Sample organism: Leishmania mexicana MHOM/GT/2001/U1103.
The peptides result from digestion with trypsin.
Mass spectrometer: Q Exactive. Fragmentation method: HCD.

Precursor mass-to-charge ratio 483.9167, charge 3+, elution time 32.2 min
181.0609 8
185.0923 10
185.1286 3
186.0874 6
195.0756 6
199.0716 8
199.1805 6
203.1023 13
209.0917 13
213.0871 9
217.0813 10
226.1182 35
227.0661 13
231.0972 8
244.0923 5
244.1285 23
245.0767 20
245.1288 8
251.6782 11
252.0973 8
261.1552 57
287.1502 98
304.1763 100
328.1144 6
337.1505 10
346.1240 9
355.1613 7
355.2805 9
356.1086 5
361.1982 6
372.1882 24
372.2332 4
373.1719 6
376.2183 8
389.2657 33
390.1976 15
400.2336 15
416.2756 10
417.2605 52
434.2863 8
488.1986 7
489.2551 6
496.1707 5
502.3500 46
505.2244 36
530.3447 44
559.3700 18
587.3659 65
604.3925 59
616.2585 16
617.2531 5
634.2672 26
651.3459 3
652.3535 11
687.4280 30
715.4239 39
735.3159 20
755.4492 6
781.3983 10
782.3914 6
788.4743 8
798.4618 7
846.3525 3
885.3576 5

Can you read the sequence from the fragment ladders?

The precursor at m/z 483.9167, charge 3+, has a neutral mass of 1448.728 Da.

Reading the y ions from the C-terminus, with water plus a proton (19.018) as the start:
y2 261.1552: +242.1374 = a gap that fits E + L/I, or K + N (order open)
y3 390.1976: +129.0424 = E
y4 505.2244: +115.0268 = D
y5 634.2672: +129.0428 = E
y6 735.3159: +101.0487 = T
Last y ion to whole peptide (MH+): 714.42 = a stretch that the mass alone does not identify

From a start of one proton (1.007), the b ions read from the N-terminal end:
b2 304.1763: +303.1690 = a gap that fits F + R (order open)
b3 417.2605: +113.0842 = L/I
b4 530.3447: +113.0842 = L/I
b5 587.3659: +57.0212 = G
b6 715.4239: +128.0580 = Q

The steps fix [gap 303.1690]LLGQTEDE[gap 242.1374], where a mass stands for residues that they leave open. Any L could be I.

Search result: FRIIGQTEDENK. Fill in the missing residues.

303.1690: FR, 303.170 by calculation
242.1374: NK, 242.138 by calculation
Its calculated mass is 1448.726 Da, and the precursor gives 1448.728.

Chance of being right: 99%
Peak identities: 186.09 [internal GQ] | 203.10 [internal TE-CO] | 213.09 [internal TE-H2O] | 217.08 [internal ED-CO] | 227.07 [internal ED-H2O] | 231.10 [internal TE] | 244.09 [internal EN] | 244.13 [y2-NH3] | 245.08 [internal ED] | 261.16 [y2] | 287.15 [b2-NH3] | 304.18 [b2] | 328.11 [internal TED-H2O] | 346.12 [internal TED] | 372.19 [y3-H2O] | 373.17 [y3-NH3] | 389.27 [a3] | 390.20 [y3] | 400.23 [b3-NH3] | 417.26 [b3] | 488.20 [y4-NH3] | 502.35 [a4] | 505.22 [y4] | 530.34 [b4] | 559.37 [a5] | 587.37 [b5] | 616.26 [y5-H2O] | 634.27 [y5] | 687.43 [a6] | 715.42 [b6] | 735.32 [y6] | 798.46 [b7-H2O] | 846.35 [y7-NH3]